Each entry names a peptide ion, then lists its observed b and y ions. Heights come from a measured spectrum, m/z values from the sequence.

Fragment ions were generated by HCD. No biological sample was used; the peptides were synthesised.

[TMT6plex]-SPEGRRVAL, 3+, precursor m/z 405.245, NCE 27
336.219[999] [y6++]
543.298[390] [b3+]
317.202[80] [b1+]
132.102[50] [y1+]
203.139[30] [y2+]
449.267[20] [y8++]
378.714[10] [b5++]
458.309[10] [y4+]

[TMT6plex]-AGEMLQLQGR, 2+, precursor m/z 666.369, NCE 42
618.312[999] [b4+]
487.271[819] [b3+]
175.119[599] [y1+]
731.396[470] [b5+]
859.455[400] [b6+]
301.207[300] [b1+]
232.140[230] [y2+]
358.229[170] [b2+]
360.199[160] [y3+]
473.283[150] [y4+]
845.466[150] [y7+]
1031.530[120] [y9+]
601.342[90] [y5+]
714.426[90] [y6+]
972.539[50] [b7+]
974.509[20] [y8+]
1100.597[10] [b8+]

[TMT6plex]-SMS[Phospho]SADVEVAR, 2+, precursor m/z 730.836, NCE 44
175.119[999] [y1+]
573.336[609] [y5+]
317.202[440] [b1+]
345.224[300] [y3+]
246.156[130] [y2+]
448.243[120] [b2+]
474.267[70] [y4+]
759.400[50] [y7+]
688.362[40] [y6+]

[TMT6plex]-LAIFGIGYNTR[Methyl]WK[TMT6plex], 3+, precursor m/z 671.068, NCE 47
414.291[999] [b2+]
343.254[909] [b1+]
562.355[569] [y2+]
527.375[559] [b3+]
376.276[480] [y1+]
731.465[480] [b5+]
674.444[190] [b4+]
732.472[140] [y3+]
901.571[110] [b7+]
844.549[90] [b6+]
1337.753[90] [y9+]
1484.821[90] [y10+]
1167.647[80] [y7+]
742.914[40] [y10++]
584.327[20] [y7++]

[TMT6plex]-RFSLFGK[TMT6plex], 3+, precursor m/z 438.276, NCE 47
433.297[999] [y2+]
580.366[350] [y3+]
193.639[300] [b1++]
376.276[270] [y1+]
310.690[200] [b3++]
267.173[160] [b2++]
386.271[150] [b1+]
620.372[110] [b3+]
733.456[50] [b4+]
440.766[30] [b5++]
533.340[30] [b2+]
693.450[30] [y4+]
880.524[30] [b5+]
780.482[20] [y5+]

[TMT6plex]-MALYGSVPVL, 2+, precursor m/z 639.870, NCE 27
328.223[999] [y3+]
951.517[480] [b7+]
852.449[210] [b6+]
545.332[60] [b3+]
231.170[50] [y2+]
708.395[40] [b4+]
765.417[30] [b5+]
427.292[20] [y4+]
432.248[10] [b2+]

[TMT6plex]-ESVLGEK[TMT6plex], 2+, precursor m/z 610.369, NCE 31
675.424[999] [y4+]
562.340[969] [y3+]
376.276[829] [y1+]
861.524[739] [y6+]
545.313[729] [b3+]
359.213[669] [b1+]
658.397[619] [b4+]
844.461[569] [b6+]
774.492[380] [y5+]
446.245[370] [b2+]
505.318[120] [y2+]
715.419[120] [b5+]